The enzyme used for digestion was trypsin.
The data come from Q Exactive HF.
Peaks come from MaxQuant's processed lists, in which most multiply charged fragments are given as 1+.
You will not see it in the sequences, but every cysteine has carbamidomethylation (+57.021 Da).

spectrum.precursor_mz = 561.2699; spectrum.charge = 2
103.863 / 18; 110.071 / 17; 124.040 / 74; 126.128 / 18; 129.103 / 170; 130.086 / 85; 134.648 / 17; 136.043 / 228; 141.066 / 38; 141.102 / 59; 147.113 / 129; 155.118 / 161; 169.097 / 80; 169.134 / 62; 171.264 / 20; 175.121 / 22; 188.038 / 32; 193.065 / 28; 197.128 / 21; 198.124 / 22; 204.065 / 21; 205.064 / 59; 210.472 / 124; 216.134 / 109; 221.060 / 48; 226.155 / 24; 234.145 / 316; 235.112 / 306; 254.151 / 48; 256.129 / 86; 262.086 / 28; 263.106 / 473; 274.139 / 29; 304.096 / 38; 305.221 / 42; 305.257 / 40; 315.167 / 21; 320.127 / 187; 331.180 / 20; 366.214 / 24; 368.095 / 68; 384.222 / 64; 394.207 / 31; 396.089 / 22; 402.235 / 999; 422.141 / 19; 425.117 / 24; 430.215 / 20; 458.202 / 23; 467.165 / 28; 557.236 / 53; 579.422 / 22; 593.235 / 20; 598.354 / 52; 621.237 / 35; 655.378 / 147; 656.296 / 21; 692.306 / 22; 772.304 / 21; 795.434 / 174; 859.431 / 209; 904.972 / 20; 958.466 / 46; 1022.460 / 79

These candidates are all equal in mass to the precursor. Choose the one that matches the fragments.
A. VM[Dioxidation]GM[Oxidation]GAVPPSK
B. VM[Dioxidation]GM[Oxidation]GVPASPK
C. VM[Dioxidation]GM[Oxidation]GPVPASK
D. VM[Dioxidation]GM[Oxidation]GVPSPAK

Answer: C
Matches among the b and y ions: 10 for A, 10 for B, 12 for C and 10 for D.

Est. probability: 90%
Explained peaks: y1 at 147.113, y2 at 234.145, y4 at 402.235, y6 at 598.354, y7 at 655.378, y9 at 859.431, y9^2 at 430.215, y10 at 1022.460, b2 at 263.106, b3 at 320.127, b4 at 467.165, b6 at 621.237, y1-H2O at 129.103, y1-NH3 at 130.086, y2-H2O at 216.134, y4-H2O at 384.222, y9-CH4SO at 795.434, y10-CH4SO at 958.466, b6-CH4SO at 557.236, a2 at 235.112, int(PA-CO) at 141.102, int(PA) at 169.097, int(PV-CO) at 169.134, int(M[Dioxidation]G-CO) at 193.065, int(PV) at 197.128, int(GM[Oxidation]) at 205.064, int(M[Dioxidation]G) at 221.060, int(GPV) at 254.151, int(PAS) at 256.129, int(GM[Oxidation]G) at 262.086, int(M[Dioxidation]GM[Oxidation]) at 368.095, int(M[Dioxidation]GM[Oxidation]G) at 425.117